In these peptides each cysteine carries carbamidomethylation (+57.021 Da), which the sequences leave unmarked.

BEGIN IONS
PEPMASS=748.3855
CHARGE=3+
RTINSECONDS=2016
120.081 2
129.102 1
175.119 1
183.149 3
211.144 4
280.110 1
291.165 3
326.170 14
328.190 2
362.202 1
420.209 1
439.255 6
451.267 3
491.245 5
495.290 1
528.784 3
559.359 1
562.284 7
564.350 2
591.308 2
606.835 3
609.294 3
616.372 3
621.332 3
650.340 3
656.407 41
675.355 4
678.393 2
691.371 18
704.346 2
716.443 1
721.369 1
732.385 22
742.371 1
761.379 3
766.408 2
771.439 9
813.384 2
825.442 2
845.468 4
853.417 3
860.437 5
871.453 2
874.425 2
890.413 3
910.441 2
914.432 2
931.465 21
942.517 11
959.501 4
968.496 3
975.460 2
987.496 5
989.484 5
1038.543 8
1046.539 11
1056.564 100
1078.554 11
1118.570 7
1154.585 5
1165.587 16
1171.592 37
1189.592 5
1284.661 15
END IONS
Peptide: ISLHLKEDAASFCDPALISR (0.90)
Elemental formula: C98H159N27O31S; Calculated mass: 2242.1416 Da; Intensity explained: 23%; Backbone bonds with an ion: 9 of 19; From protein: Heat shock protein 90 (PPAR00522_LOCUS21961, A0A7S0YTP6); Neutral mass: 2242.135 Da; Residues whose order the peaks leave open: I1-H4, K6-A10, A16-S19
Fragment assignments: 120.081: imm F, 175.119: y1+, 451.267: b4+, 559.359: y5+, 564.350: b5+, 656.407: y6+, 742.371: p-H2O+++, 771.439: y7+, 914.432: y8-NH3+, 931.465: y8+, 1078.554: y9+, 1165.587: y10+
Likely co-fragmented peptide: IPLDPNLGLAAESGK, 2+, precursor 747.91. Ions: 211.144: b2+, 291.165: y3+, 420.209: y4+, 439.255: b4+, 491.245: y5+, 562.284: y6+, 732.385: y8+, 1056.564: y11+, 1171.592: y12+

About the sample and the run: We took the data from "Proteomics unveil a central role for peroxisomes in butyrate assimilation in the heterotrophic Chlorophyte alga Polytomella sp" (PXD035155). Origin (species): Polytomella sp. SAG 198.80. Conditions of this sample: strain: SAG 198.80; material: cells; medium: HBP medium with butyrate (1 gC/L); time: exponential growth phase. Proteins were subjected to digestion with trypsin. The instrument used was Q Exactive HF.